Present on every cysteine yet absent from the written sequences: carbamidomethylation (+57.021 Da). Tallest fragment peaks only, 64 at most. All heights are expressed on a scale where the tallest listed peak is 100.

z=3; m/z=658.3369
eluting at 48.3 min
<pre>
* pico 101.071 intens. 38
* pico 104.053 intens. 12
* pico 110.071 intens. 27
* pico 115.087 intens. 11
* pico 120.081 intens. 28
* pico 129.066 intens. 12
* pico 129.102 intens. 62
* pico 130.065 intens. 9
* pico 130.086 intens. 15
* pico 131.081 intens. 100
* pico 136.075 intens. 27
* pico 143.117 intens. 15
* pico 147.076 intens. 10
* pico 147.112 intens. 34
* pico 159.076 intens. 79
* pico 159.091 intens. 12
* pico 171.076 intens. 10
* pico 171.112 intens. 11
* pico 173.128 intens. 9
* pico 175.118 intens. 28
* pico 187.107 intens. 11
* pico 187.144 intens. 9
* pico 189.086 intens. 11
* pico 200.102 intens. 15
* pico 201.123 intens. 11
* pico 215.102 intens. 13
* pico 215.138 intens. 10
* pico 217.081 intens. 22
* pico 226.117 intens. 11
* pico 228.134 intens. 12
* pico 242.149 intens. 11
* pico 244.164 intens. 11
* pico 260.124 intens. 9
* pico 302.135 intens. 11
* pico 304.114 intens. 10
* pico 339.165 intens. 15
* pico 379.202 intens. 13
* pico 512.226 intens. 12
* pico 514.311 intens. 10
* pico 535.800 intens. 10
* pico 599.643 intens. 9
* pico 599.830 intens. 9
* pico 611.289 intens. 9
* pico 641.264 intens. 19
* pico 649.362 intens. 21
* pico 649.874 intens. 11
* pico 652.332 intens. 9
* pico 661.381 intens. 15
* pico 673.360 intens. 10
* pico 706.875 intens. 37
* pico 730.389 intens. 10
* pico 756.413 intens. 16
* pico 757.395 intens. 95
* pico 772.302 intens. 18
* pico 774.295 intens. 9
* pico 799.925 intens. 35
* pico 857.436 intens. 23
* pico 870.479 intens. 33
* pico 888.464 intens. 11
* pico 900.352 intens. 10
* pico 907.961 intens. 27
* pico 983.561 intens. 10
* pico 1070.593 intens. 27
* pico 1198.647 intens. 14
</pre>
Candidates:
  SATDSVDVQSILPNRQDK: 99%
PTMs: none | Formula: C81H137N25O32 | Share of listed intensity explained: 66% | Cleavages seen: 12 of 17 | Taxon: Homo sapiens | Residues whose order the peaks leave open: S1-A2, P13-D17
Peak labels:
mz,ion
147.112,y1
757.395,y6
379.202,y6++
870.479,y7
983.561,y8
1070.593,y9
535.800,y9++
1198.647,y10
599.830,y10++
649.362,y11++
706.875,y12++
756.413,y13++
799.925,y14++
857.436,y15++
907.961,y16++
159.076,b2
260.124,b3
129.102,y1-H2O
130.086,y1-NH3
131.081,a2
652.332,p-H2O+++
173.128,int SI-CO
187.107,int SV
189.086,int TD-CO
201.123,int SI
215.102,int VD
217.081,int TD
228.134,int VQ
302.135,int DSV
304.114,int TDS
611.289,int PNRQD
101.071,Imm-Q

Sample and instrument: Sample organism: Homo sapiens. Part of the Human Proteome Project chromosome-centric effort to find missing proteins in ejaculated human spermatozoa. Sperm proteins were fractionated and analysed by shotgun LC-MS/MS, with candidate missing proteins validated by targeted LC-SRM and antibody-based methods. Recorded for this sample: material: ejaculated spermatozoa. enzyme=trypsin. Fragmentation type: HCD.